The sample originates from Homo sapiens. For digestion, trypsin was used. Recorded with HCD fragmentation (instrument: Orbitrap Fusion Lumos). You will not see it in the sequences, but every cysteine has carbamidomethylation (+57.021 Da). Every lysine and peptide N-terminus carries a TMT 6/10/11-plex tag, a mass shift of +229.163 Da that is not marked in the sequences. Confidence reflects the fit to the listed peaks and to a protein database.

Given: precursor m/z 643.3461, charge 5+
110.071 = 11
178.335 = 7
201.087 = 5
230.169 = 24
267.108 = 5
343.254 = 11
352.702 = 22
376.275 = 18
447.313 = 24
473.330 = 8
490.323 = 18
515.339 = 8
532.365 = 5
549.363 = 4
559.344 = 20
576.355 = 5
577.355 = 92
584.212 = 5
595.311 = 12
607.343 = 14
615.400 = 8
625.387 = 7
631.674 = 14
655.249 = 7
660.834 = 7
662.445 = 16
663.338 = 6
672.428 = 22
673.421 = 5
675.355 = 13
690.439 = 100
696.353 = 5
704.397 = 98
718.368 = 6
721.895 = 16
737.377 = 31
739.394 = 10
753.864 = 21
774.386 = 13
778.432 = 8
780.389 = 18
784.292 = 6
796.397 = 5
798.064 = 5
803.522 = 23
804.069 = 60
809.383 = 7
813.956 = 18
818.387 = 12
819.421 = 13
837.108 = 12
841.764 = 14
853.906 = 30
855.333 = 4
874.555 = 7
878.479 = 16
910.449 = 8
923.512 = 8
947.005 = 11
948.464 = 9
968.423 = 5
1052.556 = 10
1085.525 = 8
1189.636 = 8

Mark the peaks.
ion	m/z
y1 +K	376.275
y2 +A	447.313
y3 +C	607.343
y4 +P	704.397
y4++	352.702
y5 +D	819.421
y6 +E	948.464
y7 +H	1085.525
y8++ +K	721.895
y9++ +I	778.432
y10++ +A	813.956
y11++ +E	878.479
y12++ +H	947.005
y12+++	631.674
y13+++ +M	675.355
y14+++ +E	718.368
y15+++ +G	737.377
y16+++ +E	780.389
y17+++ +A	804.069
y18+++ +I	841.764
b1 +I	343.254
b2 +F	490.323
b3 +S	577.355
b4 +I	690.439
b5 +I	803.522
b6 +A	874.555
b18+++	837.108
b3-H2O	559.344
b4-H2O	672.428
a3	549.363
a4	662.445
int(AE)	201.087
int(HE)	267.108
int(KHED)	739.394
imm H	110.071
cleaved tag	230.169

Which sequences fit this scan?
IFSIIAEGEMHEAIKHEDPCAK, 0.99

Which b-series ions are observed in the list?
b1, b2, b3, b4, b5, b6 and b18.